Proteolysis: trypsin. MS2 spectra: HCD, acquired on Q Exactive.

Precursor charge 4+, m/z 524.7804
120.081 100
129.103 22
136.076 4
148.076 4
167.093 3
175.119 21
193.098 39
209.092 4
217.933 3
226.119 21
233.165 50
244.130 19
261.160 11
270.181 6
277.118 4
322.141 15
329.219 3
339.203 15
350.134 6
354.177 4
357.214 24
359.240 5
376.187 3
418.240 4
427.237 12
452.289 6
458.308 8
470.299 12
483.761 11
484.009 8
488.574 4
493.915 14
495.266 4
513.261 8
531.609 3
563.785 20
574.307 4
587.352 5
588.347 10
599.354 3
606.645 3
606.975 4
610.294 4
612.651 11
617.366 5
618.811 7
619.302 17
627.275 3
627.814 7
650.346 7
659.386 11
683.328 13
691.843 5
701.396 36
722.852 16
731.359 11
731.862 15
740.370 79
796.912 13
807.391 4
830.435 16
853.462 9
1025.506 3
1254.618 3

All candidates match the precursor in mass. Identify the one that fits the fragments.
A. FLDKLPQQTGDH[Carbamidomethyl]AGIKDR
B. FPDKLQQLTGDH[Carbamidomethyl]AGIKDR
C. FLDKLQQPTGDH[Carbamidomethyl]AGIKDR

A fits best. b and y ions that find a matching peak: 22 for A, 11 for B and 19 for C.

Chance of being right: 90%
Peak identities:
120.081	immonium F
175.119	y1
226.119	PQ internal
233.165	a2
244.130	b4-NH3++
261.160	b2
339.203	LPQ internal
354.177	PQQ internal
357.214	LDK internal
376.187	b3
418.240	y3
427.237	y7++
470.299	LDKL internal
493.915	y13+++
513.261	y9++
531.609	y14+++
563.785	y10++
574.307	y15+++
588.347	y5
599.354	b5-H2O
612.651	y16+++
617.366	b5
618.811	y11-H2O++
619.302	y11-NH3++
627.275	PQQTGD internal
627.814	y11++
650.346	y17+++
659.386	y6
683.328	y12-NH3++
691.843	y12++
731.359	y13-H2O++
731.862	y13-NH3++
740.370	y13++
796.912	y14++
853.462	y7
1025.506	y9
1254.618	y11